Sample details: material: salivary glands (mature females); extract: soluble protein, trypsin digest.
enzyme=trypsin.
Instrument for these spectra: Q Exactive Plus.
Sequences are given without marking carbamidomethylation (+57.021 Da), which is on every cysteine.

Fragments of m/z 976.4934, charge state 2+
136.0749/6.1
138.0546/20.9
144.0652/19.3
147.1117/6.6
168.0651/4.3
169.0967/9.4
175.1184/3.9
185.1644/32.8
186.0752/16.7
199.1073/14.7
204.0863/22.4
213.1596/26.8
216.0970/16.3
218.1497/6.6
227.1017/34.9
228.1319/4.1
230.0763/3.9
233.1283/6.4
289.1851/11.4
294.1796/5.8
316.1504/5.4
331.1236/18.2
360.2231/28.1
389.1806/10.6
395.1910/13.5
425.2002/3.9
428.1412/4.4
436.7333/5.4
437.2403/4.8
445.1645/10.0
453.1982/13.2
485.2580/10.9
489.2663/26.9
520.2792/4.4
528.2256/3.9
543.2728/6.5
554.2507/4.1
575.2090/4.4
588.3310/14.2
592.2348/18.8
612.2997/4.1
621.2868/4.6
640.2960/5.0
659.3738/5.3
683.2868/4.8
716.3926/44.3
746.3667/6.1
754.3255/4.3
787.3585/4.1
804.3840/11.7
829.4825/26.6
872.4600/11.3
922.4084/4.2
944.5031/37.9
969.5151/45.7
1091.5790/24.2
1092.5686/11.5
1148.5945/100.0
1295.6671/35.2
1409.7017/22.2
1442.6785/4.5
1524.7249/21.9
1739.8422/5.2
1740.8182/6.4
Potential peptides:
1. LVSQDNFGFDLGAVEAAAK [almost certain, 99%]
Mods: none
Chemical formula: C87H134N22O29
Explained intensity: 59%
Backbone bonds with an ion: 16 of 18
Precursor neutral mass: 1950.972 Da
Assignments:
m/z 147.1117: y1
m/z 185.1644: a2
m/z 213.1596: b2
m/z 216.0970: internal SQ
m/z 218.1497: y2
m/z 228.1319: internal GAV
m/z 230.0763: internal DN
m/z 289.1851: y3
m/z 331.1236: internal SQD
m/z 360.2231: y4
m/z 445.1645: internal SQDN
m/z 489.2663: y5
m/z 543.2728: b5
m/z 588.3310: y6
m/z 640.2960: b6-NH3
m/z 659.3738: y7
m/z 716.3926: y8
m/z 787.3585: b7-NH3
m/z 804.3840: b7
m/z 829.4825: y9
m/z 944.5031: y10
m/z 1091.5790: y11
m/z 1148.5945: y12
m/z 1295.6671: y13
m/z 1409.7017: y14
m/z 1524.7249: y15
m/z 1739.8422: y17